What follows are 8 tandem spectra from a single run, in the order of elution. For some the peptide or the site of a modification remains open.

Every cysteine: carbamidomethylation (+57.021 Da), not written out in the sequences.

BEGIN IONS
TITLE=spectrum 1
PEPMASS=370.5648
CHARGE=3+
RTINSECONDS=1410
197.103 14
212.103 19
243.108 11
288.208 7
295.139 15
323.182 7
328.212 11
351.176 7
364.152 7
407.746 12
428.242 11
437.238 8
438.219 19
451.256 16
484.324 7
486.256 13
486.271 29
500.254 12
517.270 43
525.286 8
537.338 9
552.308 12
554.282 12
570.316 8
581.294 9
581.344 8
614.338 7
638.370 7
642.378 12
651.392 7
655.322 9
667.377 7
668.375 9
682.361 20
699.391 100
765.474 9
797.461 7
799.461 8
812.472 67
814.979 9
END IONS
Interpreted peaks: y5+ = 486.271 | y6+ +R = 642.378 | y7+ +G = 699.391 | y8+ +I = 812.472 | y7-NH3+ = 682.361 | int NAG = 243.108
Peptide: IAIIGRPNAGK [0.90]

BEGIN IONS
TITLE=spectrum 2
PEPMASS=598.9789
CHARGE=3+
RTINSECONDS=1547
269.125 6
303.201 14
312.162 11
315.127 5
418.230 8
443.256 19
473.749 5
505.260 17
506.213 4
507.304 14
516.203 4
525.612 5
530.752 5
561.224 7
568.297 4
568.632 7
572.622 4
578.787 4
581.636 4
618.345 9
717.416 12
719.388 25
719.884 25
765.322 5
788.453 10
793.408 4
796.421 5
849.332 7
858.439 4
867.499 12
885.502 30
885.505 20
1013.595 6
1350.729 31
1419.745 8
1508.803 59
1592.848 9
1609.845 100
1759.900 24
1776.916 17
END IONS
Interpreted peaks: y5+ = 618.345 | y11+ = 1350.729
Peptide: [Acetyl]-MASLSNLDRFKSDLR [0.60]

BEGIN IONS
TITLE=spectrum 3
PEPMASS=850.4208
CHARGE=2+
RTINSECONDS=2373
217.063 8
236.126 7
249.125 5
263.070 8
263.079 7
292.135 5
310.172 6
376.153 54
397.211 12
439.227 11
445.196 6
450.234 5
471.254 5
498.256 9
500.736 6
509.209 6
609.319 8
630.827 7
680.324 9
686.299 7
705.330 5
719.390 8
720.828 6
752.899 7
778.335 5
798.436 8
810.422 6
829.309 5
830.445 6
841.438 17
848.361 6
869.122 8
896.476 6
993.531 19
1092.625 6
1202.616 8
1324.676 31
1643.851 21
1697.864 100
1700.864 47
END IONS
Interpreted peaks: y2+ +YK = 310.172 | y5+ +EGL = 609.319 | y9+ = 993.531 | y12+ +PAY = 1324.676 | y13++ +L = 719.390 | b2+ +M[Oxidation]D = 263.070 | b3+ +L = 376.153 | b7+ = 778.335
Peptide: M[Oxidation]DLPAYAIEAEGLYK [0.90]

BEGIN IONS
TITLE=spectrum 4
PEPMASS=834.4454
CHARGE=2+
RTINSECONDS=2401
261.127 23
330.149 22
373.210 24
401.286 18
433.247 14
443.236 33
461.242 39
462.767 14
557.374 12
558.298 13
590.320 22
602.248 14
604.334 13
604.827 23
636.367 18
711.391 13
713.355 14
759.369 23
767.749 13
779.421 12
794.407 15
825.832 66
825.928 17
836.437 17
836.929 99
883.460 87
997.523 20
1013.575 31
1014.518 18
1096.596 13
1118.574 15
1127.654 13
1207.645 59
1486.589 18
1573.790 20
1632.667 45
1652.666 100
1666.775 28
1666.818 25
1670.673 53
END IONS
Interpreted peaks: y8+ = 883.460 | y9+ +N = 997.523 | y11+ +PL = 1207.645 | y11++ = 604.334 | b2+ +M[Oxidation]L = 261.127 | b4+ +SL = 461.242 | b5+ +P = 558.298 | b3-H2O+ = 330.149 | b4-H2O+ = 443.236 | a4+ = 433.247 | precursor-NH3++ = 825.928
Peptide: M[Oxidation]LSLPLNPENTGLPR [0.90]

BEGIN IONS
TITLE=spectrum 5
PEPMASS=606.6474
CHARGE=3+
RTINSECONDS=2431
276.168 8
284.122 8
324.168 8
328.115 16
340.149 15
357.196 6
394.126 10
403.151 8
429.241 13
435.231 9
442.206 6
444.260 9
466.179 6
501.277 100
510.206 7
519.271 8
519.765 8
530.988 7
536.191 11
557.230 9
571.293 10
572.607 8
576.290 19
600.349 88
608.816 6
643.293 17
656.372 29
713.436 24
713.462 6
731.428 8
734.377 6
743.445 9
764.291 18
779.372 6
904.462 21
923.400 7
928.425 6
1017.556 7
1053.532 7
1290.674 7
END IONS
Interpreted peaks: y2+ +TR = 276.168 | y4+ +AP = 444.260 | y5+ +G = 501.277 | y6+ +V = 600.349 | y7+ +I = 713.436 | y12+ = 1290.674 | b6+ = 643.293 | int DYD = 394.126
Peptide: VEDLADYDAIIVGAPTR [0.90]

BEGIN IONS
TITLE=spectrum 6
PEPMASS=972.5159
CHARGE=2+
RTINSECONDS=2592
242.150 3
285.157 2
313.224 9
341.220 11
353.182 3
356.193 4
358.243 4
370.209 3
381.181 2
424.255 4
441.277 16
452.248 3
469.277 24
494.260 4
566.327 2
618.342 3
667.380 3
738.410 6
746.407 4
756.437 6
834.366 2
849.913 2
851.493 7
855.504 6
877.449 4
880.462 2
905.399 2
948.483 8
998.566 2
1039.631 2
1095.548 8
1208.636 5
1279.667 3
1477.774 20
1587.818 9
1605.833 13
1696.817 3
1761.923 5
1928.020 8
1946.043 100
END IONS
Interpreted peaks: y8+ = 756.437 | y9+ +V = 855.504 | y11+ +AI = 1039.631 | b8+ = 834.366 | b9+ +A = 905.399
Peptide: YLNDGGDVAAIVGGSIPLGR [0.60]

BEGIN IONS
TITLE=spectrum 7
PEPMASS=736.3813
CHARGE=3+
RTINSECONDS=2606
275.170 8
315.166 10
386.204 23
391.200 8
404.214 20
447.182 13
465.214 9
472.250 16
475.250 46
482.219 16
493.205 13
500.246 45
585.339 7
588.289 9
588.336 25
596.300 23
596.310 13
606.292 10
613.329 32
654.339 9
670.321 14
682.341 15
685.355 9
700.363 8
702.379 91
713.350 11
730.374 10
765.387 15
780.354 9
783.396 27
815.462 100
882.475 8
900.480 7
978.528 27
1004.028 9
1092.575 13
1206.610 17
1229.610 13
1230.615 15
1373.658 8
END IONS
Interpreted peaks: y2+ +QK = 275.170 | y3+ +E = 404.214 | y4+ +A = 475.250 | y5+ +I = 588.336 | y6+ +N = 702.379 | y7+ +I = 815.462 | y8+ +Y = 978.528 | y9+ +N = 1092.575 | y10+ +N = 1206.610 | y11++ +T = 654.339 | b5+ = 500.246 | b6+ +I = 613.329 | b7+ +S = 700.363 | b9+ +TV = 900.480 | b12+ +TNN = 1229.610 | y3-H2O+ = 386.204 | y6-NH3+ = 685.355 | b6-NH3+ = 596.300 | b8-H2O+ = 783.396 | b9-H2O+ = 882.475 | a5+ = 472.250 | a6+ = 585.339 | precursor-H2O+++ = 730.374 | int SNL = 315.166 | int NYI = 391.200 | int TNNY = 493.205 | b12+ isotope = 1230.615
Peptide: NASNLISTVTNNYINIAEQK [0.99]

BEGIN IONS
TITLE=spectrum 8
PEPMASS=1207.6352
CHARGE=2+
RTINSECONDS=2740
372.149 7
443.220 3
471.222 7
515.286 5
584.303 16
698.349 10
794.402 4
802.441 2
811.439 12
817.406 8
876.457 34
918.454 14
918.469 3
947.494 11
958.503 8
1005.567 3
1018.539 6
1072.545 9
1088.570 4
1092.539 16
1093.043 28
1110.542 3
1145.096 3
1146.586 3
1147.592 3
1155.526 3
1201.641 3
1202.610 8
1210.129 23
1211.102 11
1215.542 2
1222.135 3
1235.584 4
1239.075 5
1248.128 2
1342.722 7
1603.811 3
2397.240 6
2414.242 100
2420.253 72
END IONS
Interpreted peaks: y7+ = 876.457 | y8+ +A = 947.494 | y9+ +A = 1018.539 | y10+ +Q = 1146.586 | y12+ +PV = 1342.722 | y14+ +FN = 1603.811 | b3+ +NQE = 372.149 | b4+ +V = 471.222 | b5+ +L = 584.303 | b6+ +N = 698.349 | b7+ +I = 811.439 | b8+ +F = 958.503 | b9+ +N = 1072.545 | b7-NH3+ = 794.402 | precursor+ = 2414.242 | y10+ isotope = 1147.592
Peptide: NQEVLNIFNPVQAAPTFDQIR [0.99]

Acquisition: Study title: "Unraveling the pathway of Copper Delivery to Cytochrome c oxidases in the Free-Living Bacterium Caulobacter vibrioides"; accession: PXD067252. Species sampled: Caulobacter vibrioides NA1000. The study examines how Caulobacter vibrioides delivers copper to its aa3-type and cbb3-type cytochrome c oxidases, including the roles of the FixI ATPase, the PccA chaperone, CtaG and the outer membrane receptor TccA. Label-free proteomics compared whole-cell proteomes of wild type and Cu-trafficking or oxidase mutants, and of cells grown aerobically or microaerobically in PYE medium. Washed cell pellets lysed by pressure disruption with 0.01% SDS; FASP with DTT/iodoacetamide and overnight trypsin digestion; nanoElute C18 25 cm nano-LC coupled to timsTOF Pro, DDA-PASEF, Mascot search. Sample conditions: strain: NA1000; material: whole cells. The proteins had been digested by trypsin. What were the spectra measured on? timsTOF Pro.